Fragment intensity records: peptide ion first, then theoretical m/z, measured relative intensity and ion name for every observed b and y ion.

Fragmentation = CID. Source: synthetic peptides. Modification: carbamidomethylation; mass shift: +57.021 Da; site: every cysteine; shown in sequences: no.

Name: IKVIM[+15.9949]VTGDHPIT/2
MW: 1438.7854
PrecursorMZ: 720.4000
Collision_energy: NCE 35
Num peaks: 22
242.186 5 b2
330.202 13 y3
341.255 7 b3
454.339 3 b4
467.261 3 y4
555.802 14 b10++
582.288 2 y5
601.374 4 b5
604.329 19 b11++
639.310 8 y6
660.871 100 b12++
663.858 8 y12++
700.443 5 b6
740.357 11 y7
801.490 7 b7
839.426 9 y8
858.512 1 b8
973.539 13 b9
986.461 12 y9
1099.545 15 y10
1110.598 46 b10
1198.614 22 y11

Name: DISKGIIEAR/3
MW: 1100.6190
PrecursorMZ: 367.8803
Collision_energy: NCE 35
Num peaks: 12
229.118 17 b2
244.645 7 y4++
246.156 4 y2
329.698 1 y6++
375.199 9 y3
428.742 2 b8++
437.261 100 y8++
488.283 4 y4
493.803 2 y9++
501.267 1 b5
614.351 6 b6
658.388 1 y6

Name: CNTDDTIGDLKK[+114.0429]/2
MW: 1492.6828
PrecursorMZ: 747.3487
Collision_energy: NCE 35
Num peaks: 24
261.156 24 y1
275.081 9 b2
376.129 6 b3
389.251 18 y2
444.761 2 y7++
491.155 8 b4
502.335 48 y3
559.788 2 y9++
606.182 14 b5
610.312 4 y10++
617.362 17 y4
667.333 2 y11++
674.383 100 y5
707.230 9 b6
787.467 27 y6
820.314 10 b7
877.336 4 b8
888.515 24 y7
992.363 12 b9
1003.542 18 y8
1105.447 8 b10
1118.569 13 y9
1219.616 17 y10
1233.542 9 b11

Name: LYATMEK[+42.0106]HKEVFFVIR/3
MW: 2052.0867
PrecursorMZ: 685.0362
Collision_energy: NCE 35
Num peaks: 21
277.155 7 b2
348.192 2 b3
387.271 1 y3
519.311 3 y8++
534.340 4 y4
572.795 2 b9++
587.840 3 y9++
637.316 9 b10++
672.893 6 y10++
681.408 1 y5
737.414 6 y11++
760.384 2 b12++
780.477 6 y6
802.935 13 y12++
853.458 30 y13++
879.428 9 b7
888.977 100 y14++
909.519 6 y7
939.995 2 b15++
970.509 14 y15++
1016.487 1 b8